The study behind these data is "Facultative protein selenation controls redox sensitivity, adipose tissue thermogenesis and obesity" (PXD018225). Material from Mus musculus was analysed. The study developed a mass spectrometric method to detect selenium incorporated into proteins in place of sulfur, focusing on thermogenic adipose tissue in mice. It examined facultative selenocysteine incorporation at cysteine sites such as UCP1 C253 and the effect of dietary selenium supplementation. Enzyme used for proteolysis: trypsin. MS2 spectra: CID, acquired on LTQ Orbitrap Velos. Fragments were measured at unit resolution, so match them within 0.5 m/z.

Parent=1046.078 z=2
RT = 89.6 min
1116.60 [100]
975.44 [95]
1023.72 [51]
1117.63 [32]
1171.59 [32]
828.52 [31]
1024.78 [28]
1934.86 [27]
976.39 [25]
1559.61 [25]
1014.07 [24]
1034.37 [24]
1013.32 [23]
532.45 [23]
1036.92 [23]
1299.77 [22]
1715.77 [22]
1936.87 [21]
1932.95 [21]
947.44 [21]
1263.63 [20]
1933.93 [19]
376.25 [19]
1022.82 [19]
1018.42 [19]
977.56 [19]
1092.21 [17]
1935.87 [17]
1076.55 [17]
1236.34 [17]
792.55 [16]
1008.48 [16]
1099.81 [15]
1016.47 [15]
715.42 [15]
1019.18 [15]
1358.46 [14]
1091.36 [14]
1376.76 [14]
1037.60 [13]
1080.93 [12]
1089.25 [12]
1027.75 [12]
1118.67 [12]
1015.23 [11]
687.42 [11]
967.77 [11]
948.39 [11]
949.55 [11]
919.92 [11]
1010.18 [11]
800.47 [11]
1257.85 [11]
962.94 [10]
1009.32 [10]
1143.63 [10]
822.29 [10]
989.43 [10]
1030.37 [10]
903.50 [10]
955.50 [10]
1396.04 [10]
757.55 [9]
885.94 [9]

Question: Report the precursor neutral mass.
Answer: That works out to 2090.141 Da: (m/z − 1.00728) × 2.

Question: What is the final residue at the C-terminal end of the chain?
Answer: It is lysine (K).

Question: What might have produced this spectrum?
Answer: C[Nethylmaleimide]K[TMT6plex]ELFPVQMEGVK[TMT6plex] (high, 99%)

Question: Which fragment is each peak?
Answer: {"1116.60": "y8", "975.44": "b5", "1117.63": "y8 isotope", "1171.59": "b7", "828.52": "b4", "976.39": "b5 isotope", "1559.61": "b10", "532.45": "y3", "1036.92": "precursor-H2O 2+", "1299.77": "b8", "1715.77": "b12", "947.44": "a5", "1263.63": "y9", "376.25": "y1", "792.55": "y5", "715.42": "b3", "1376.76": "y10", "687.42": "a3", "1143.63": "a7"}

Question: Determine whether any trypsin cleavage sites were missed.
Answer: Missed sites: 1, after K2.

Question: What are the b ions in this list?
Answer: b3, b4, b5, b7, b8, b10 and b12.